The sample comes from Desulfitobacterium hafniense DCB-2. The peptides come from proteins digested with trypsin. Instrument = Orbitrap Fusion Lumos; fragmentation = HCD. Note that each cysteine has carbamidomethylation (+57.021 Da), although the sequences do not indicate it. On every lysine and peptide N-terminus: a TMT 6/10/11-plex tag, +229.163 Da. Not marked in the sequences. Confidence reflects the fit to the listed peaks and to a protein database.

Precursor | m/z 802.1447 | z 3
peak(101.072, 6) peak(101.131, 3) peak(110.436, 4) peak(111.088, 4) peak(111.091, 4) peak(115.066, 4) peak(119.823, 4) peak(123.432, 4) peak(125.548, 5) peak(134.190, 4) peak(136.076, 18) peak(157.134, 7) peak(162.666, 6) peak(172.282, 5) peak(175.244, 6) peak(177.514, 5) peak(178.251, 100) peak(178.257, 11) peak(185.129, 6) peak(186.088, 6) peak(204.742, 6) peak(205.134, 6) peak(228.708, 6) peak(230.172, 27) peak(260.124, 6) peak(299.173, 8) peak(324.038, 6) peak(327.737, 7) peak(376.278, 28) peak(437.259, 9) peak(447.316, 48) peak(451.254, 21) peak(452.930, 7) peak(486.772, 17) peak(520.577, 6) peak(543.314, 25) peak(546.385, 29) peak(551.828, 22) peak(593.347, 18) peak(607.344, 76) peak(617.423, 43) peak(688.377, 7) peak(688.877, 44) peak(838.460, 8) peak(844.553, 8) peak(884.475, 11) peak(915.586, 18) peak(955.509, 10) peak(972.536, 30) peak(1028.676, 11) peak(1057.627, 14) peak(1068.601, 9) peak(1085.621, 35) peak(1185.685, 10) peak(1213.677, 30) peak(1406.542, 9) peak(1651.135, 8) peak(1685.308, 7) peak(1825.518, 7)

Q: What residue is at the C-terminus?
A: K, that is, lysine.

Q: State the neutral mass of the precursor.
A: Neutral mass = 3 × (m/z − 1.00728) = 2403.412 Da.

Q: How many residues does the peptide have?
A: Its length is 18 residues.

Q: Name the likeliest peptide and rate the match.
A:
1) RGDTLEALQYLANLAVAK (99%)

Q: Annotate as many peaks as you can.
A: immonium Q = 101.072, immonium Y = 136.076, int(AL-CO) = 157.134, int(AL) = 185.129, int(AN) = 186.088, tag ion = 230.172, int(LAN) = 299.173, y1 = 376.278, y2 = 447.316, b6(2+) = 451.254, b7(2+) = 486.772, b8(2+) = 543.314, y3 = 546.385, b9(2+) = 607.344, y4 = 617.423, b10(2+) = 688.877, y6 = 844.553, b6-NH3 = 884.475, y7 = 915.586, b7-NH3 = 955.509, b7 = 972.536, y8 = 1028.676, a8 = 1057.627, b8-NH3 = 1068.601, b8 = 1085.621, a9 = 1185.685, b9 = 1213.677

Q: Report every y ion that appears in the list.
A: y1, y2, y3, y4, y6, y7 and y8.

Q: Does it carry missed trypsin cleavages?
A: The peptide has 1, after R1.

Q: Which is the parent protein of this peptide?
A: RNA-binding protein KhpB (khpB, B8G0L4), residues 107 to 124.

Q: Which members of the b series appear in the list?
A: b6, b7, b8, b9 and b10.